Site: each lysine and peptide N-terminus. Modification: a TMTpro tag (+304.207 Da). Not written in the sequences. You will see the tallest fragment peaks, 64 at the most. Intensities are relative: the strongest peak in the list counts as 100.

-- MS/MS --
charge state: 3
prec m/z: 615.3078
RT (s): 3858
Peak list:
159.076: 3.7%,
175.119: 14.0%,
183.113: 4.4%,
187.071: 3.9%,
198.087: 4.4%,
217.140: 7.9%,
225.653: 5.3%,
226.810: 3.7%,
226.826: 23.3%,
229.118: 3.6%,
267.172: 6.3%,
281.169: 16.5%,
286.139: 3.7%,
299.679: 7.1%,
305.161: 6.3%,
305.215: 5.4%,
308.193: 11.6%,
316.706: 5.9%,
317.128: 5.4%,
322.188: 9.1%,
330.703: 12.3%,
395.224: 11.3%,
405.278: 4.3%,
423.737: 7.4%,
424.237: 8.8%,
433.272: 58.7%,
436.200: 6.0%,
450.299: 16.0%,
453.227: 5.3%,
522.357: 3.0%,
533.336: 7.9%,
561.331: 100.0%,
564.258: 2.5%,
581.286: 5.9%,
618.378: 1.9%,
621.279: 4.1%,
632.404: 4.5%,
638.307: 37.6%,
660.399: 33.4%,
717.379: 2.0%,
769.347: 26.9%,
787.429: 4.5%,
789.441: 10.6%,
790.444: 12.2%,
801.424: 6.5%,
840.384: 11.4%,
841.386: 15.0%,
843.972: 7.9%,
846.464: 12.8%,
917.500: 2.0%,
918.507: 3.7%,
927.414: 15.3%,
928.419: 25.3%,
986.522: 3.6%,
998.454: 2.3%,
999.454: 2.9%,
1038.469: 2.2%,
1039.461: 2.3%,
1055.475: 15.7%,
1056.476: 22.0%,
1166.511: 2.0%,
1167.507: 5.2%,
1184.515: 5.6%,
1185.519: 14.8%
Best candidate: QQVEGASAMGQMFR (confident)
PTMs: only the fixed ones | Monoisotopic mass: 1842.9041 Da | Error: -1.4 ppm | Matched intensity: 61% | Cleavages seen: 13 of 13 | Order not shown by the fragments: none
Annotation: 561.331 = b2; 433.272 = b1; 638.307 = y5; 660.399 = b3; 769.347 = y6; 1055.475 = y10; 927.414 = y8; 175.119 = y1; 846.464 = b5; 840.384 = y7; 789.441 = b4; 322.188 = y2; 533.336 = a2; 305.161 = y2-17; 436.200 = y3-17; 581.286 = y4; 1184.515 = y11; 305.215 = intact tag; 317.128 = MGQ internal; 453.227 = y3; 632.404 = a3; 405.278 = a1; 621.279 = y5-17; 187.071 = EG internal; 286.139 = VEG internal; 159.076 = AS internal; 986.522 = b7-18; 229.118 = VE internal; 999.454 = y9+i; 564.258 = y4-17; 998.454 = y9; 917.500 = b6; 1166.511 = y11-18

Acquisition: Cleaved with trypsin. Spectra were acquired on Orbitrap Fusion Lumos.